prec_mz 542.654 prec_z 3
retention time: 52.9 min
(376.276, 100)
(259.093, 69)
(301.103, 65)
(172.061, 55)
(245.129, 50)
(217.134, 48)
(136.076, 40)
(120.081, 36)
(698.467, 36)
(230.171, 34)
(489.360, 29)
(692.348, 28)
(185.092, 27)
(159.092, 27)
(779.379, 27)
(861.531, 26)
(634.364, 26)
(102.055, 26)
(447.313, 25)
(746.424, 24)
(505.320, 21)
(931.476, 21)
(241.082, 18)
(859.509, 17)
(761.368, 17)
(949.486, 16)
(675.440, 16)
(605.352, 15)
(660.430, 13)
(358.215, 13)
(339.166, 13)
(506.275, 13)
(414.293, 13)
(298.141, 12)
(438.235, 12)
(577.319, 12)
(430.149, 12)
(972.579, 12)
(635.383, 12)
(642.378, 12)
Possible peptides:
1. [+42.0106]-AAATVVVPAEWIK[+229.1629] - 99%
Modified residues: acetylation on the N-terminus and a TMT 6/10/11-plex tag on K13 | Elemental formula: C74[13C]4H125N16[15N]O20 | Matched intensity: 28% | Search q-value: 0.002 | Measured neutral mass: 1624.940 Da
What each peak is:
| m/z | ion |
|---|---|
| 376.276 | y1 |
| 489.360 | y2 |
| 675.440 | y3 |
| 972.579 | y6 |
| 185.092 | b2 |
| 339.166 | b4-18 |
| 438.235 | b5-18 |
| 298.141 | int. PAE |
| 102.055 | imm. E |
| 159.092 | imm. W |
| 230.171 | whole tag |

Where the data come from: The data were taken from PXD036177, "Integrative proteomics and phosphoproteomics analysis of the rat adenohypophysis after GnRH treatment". The analysed material came from Rattus norvegicus. Recorded for this sample: material: adenohypophysis; multiplexed conditions: negative control and GnRH (gonadorelin) treated. Cleaved with trypsin. Instrument used: Q Exactive HF. Fragmentation used: HCD.